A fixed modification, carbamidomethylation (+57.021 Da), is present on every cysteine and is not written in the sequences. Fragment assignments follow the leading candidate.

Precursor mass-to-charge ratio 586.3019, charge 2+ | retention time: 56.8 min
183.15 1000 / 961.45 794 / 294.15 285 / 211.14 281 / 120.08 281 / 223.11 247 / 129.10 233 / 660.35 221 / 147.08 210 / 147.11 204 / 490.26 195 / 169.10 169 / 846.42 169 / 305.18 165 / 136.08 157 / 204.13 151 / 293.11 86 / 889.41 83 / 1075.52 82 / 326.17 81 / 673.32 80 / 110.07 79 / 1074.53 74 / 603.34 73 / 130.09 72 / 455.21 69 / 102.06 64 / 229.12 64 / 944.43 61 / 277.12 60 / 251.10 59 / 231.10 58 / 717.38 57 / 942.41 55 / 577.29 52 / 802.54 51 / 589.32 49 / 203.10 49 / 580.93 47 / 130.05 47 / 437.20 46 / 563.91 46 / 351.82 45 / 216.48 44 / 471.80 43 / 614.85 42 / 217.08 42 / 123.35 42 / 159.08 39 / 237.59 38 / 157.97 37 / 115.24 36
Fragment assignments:
147.11	y1
204.13	y2
305.18	y3
490.26	y5
603.34	y6
717.38	y7
846.42	y8
961.45	y9
1074.53	y10
211.14	b2
326.17	b3
455.21	b4
129.10	y1-H2O
130.09	y1-NH3
944.43	y9-NH3
437.20	b4-H2O
183.15	a2
577.29	precursor-H2O++
159.08	internal-TG
229.12	internal-ID
102.06	immonium E
Assignment: PIDENLGQTGK (confidence 99%)
Elemental formula: C49H82N14O19
Precursor mass error: +1.0 ppm
Species: Homo sapiens
Measured neutral mass: 1170.589 Da
Residues the ladder does not order: G7-Q8

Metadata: The biological source of the sample is Homo sapiens. Experimental condition: material: colorectal tissue, microdissected cells (FFPE); clinical group: normal mucosa. Proteolysis was carried out with trypsin. Note that fragmentation was by HCD.